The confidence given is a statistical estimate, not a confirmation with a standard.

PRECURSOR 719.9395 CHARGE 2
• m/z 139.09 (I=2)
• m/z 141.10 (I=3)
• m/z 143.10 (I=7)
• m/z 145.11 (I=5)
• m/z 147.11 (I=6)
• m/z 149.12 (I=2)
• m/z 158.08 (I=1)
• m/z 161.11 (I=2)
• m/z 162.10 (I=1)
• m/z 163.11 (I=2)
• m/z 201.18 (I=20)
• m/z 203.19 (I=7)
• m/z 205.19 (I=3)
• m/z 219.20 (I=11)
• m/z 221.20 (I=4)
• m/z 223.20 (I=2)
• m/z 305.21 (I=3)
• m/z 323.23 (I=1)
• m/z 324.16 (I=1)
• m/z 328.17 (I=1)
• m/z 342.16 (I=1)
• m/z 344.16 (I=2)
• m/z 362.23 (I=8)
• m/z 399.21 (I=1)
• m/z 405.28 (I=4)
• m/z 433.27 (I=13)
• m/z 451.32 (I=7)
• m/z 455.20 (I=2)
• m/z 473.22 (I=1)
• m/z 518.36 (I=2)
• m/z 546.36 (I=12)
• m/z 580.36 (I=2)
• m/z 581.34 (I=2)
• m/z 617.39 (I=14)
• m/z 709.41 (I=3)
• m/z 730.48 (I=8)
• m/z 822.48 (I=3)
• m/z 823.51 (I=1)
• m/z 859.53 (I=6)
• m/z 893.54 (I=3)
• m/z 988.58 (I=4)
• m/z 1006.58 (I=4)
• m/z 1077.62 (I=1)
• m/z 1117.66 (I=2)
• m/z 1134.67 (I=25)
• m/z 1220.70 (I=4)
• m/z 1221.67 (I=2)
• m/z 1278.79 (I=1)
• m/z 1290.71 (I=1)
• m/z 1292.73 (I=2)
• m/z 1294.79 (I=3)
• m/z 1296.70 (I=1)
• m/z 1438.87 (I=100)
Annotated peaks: 451.32 -> y1 +K(+304.21) | 580.36 -> y2 +E | 709.41 -> y3 +E | 822.48 -> y4 +L | 893.54 -> y5 +A | 362.23 -> b1 +(+304.21)-G | 433.27 -> b2 +A | 546.36 -> b3 +L | 617.39 -> b4 +A | 730.48 -> b5 +L | 859.53 -> b6 +E | 988.58 -> b7 +E | 405.28 -> a2 | 518.36 -> a3
Top candidate: (+304.21)-GALALEEK(+304.21) 99%
Elemental formula: C50[13C]14H111N15[15N]2O19
Theoretical neutral mass: 1437.8653 Da
Error: -0.6 ppm
Bond coverage: 7 of 7
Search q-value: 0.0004
Protein match: Myosin-9 (MYH9, P35579)
Residues: 1717-1724
Measured neutral mass: 1437.864 Da

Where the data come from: Source organism: Homo sapiens. Sample details: strain: Calu-3; material: cells. Digested with trypsin. The mass spectrometer used for acquisition was TripleTOF 5600.